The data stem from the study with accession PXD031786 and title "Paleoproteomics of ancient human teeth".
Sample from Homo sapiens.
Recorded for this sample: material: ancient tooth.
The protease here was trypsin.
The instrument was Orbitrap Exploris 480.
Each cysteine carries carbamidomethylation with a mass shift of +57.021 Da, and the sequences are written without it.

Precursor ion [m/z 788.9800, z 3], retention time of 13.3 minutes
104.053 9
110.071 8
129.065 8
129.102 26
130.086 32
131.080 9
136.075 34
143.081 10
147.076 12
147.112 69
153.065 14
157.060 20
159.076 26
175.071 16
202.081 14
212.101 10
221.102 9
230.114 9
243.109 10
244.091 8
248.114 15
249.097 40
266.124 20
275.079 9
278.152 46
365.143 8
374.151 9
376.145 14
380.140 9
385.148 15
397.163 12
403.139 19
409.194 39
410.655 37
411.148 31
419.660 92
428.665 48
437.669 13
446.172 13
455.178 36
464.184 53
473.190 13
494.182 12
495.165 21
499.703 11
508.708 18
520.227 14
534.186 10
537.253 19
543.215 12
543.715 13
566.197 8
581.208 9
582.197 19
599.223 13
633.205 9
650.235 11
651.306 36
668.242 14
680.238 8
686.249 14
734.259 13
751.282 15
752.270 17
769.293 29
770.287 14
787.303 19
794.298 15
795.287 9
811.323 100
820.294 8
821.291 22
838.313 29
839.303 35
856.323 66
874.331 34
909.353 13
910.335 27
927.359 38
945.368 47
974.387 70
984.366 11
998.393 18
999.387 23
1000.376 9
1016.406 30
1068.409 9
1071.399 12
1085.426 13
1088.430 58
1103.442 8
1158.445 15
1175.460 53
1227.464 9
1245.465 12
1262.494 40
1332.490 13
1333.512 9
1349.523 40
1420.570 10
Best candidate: QHMDSSTSAASSSNYCNQMMK
Match confidence: almost certain, 99%
Other possibilities: n/a
Formula: C91H145N29O37S4
Precursor error: -2.4 ppm
Intensity explained: 72%
Order not shown by the fragments: Q1-H2, D4-S5, C16-N17
Annotated peaks:
Imm-M 104.053
Imm-H 110.071
y1-H2O+ 129.102
y1-NH3+ 130.086
SA-CO internal 131.080
Imm-Y 136.075
AA internal 143.081
SS-CO internal 147.076
y1+ 147.112
SS-H2O internal 157.060
SA internal 159.076
SS internal 175.071
SN internal 202.081
SAA-H2O internal 212.101
SAA internal 230.114
NQ internal 243.109
b2-H2O+ 248.114
b2-NH3+ 249.097
b2+ 266.124
CN internal 275.079
y2+ 278.152
SNY internal 365.143
NQM internal 374.151
SSSN internal 376.145
b3-NH3+ 380.140
b7-H2O++ 385.148
b3+ 397.163
CNQ internal 403.139
y3+ 409.194
b8-H2O++ 428.665
b8++ 437.669
b9-H2O++ 464.184
b9++ 473.190
b4-H2O+ 494.182
b4-NH3+ 495.165
b10-H2O++ 499.703
b10++ 508.708
y4-NH3+ 520.227
y4+ 537.253
b11-H2O++ 543.215
b11-NH3++ 543.715
b5-H2O+ 581.208
b5-NH3+ 582.197
b5+ 599.223
b6-H2O+ 668.242
b6+ 686.249
b7-H2O+ 769.293
b7+ 787.303
y6-NH3+ 794.298
y6+ 811.323
b8-H2O+ 856.323
b8+ 874.331
b9+ 945.368
y7+ 974.387
b10-H2O+ 998.393
b10-NH3+ 999.387
b10+ 1016.406
y8-NH3+ 1071.399
b11-H2O+ 1085.426
y8+ 1088.430
b11+ 1103.442
y9-NH3+ 1158.445
y9+ 1175.460
y10-NH3+ 1245.465
y10+ 1262.494
y11-NH3+ 1332.490
y11+ 1349.523
y12+ 1420.570